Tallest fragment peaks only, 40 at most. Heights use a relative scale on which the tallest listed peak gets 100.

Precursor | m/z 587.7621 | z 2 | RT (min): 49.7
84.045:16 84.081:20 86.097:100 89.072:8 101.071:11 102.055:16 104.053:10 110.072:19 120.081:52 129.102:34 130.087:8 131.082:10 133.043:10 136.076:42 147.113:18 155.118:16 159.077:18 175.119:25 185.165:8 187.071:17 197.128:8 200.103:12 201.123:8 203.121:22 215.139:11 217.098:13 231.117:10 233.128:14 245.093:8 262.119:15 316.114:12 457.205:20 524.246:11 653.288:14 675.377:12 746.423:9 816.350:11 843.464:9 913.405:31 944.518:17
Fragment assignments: immonium F 120.081; immonium Y 136.076; y7 913.405; y1 175.119; y7++ 457.205; immonium E 102.055; immonium E-H2O 84.045; b2 262.119; y5 653.288; y6 816.350; y4 524.246; b2-NH3 245.093
Likeliest peptide: FNPYEGYER
Certainty: 0.99
Modifications: none | Elemental formula: C54H71N13O17 | Calculated mass: 1173.5091 Da | Precursor error: +0.5 ppm | Intensity explained: 36% | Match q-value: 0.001

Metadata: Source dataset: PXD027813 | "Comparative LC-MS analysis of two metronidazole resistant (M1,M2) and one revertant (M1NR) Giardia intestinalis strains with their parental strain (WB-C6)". Material from Giardia lamblia ATCC 50803 was analysed. Protein cleavage by trypsin. MS2 spectra: HCD, acquired on Q Exactive Plus.